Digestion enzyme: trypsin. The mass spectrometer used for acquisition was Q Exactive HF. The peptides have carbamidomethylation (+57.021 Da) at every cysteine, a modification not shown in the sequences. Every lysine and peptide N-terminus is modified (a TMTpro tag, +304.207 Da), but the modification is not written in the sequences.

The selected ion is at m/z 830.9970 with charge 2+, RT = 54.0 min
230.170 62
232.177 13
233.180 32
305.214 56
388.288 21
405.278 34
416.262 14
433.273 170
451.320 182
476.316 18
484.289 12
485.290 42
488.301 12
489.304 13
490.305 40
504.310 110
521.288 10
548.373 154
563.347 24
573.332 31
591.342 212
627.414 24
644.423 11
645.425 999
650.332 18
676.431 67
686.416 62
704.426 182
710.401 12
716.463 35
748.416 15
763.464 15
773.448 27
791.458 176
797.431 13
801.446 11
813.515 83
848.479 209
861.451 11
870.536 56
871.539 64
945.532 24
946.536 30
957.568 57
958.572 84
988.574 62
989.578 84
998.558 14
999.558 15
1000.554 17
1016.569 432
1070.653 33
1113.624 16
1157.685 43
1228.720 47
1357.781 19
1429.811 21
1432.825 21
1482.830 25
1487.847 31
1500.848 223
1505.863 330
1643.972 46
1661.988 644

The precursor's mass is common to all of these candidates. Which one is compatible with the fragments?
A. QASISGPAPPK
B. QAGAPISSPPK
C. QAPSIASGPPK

A. The b and y ions that match come to 19 for A, 9 for B and 9 for C.

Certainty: 0.99
Peaks accounted for: 451.32 is y1, 548.37 is y2, 645.43 is y3, 716.46 is y4, 813.52 is y5, 870.54 is y6, 957.57 is y7, 1070.65 is y8, 1157.69 is y9, 1228.72 is y10, 433.27 is b1, 504.31 is b2, 591.34 is b3, 704.43 is b4, 791.46 is b5, 848.48 is b6, 945.53 is b7, 1016.57 is b8, 1113.62 is b9, 627.41 is y3-H2O, 573.33 is b3-H2O, 686.42 is b4-H2O, 773.45 is b5-H2O, 998.56 is b8-H2O, 405.28 is a1, 476.32 is a2, 563.35 is a3, 676.43 is a4, 763.46 is a5, 988.57 is a8, 305.21 is tag ion, 999.56 is b8-H2O M+1, 1000.55 is b8-H2O M+2